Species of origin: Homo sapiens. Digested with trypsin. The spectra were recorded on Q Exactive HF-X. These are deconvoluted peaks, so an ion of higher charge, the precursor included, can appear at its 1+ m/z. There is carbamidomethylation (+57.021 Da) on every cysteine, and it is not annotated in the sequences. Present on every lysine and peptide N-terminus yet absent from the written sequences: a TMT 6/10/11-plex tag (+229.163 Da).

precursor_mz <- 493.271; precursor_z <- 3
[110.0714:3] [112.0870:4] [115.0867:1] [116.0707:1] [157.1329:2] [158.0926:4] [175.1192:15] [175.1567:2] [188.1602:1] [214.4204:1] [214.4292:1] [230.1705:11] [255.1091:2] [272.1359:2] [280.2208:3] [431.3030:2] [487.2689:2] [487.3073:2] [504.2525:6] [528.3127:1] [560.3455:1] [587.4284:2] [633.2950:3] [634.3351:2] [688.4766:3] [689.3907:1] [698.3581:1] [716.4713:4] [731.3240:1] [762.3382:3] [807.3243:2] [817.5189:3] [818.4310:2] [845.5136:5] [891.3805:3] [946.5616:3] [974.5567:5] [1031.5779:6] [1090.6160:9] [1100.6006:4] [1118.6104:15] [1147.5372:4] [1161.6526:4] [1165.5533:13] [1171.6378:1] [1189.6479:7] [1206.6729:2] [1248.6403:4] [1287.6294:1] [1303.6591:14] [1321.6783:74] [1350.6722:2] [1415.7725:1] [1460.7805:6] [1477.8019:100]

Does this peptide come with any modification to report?
No, none.

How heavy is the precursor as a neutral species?
Mass (neutral) 1476.791 Da, computed as (m/z − 1.00728) × 3.

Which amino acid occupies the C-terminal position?
Arginine (R).

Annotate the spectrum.
y1 at 175.1192, y5 at 504.2525, y6 at 633.2950, y7 at 762.3382, y8 at 891.3805, b1 at 587.4284, b2 at 716.4713, b3 at 845.5136, b4 at 974.5567, b5 at 1031.5779, b6 at 1118.6104, b7 at 1189.6479, y1-NH3 at 158.0926, y2-NH3 at 272.1359, b6-H2O at 1100.6006, b7-H2O at 1171.6378, a2 at 688.4766, a3 at 817.5189, a4 at 946.5616, a6 at 1090.6160, a7 at 1161.6526, precursor-H2O+++ at 487.2689, precursor at 1477.8019, immonium R-NH3 at 112.0870, whole tag at 230.1705

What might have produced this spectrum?
* KEEEGSANR [almost certain]

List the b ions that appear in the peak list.
b1, b2, b3, b4, b5, b6 and b7.

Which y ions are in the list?
y1, y5, y6, y7 and y8.

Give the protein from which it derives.
Chromogranin-A (CHGA, P10645), residues 419 to 427.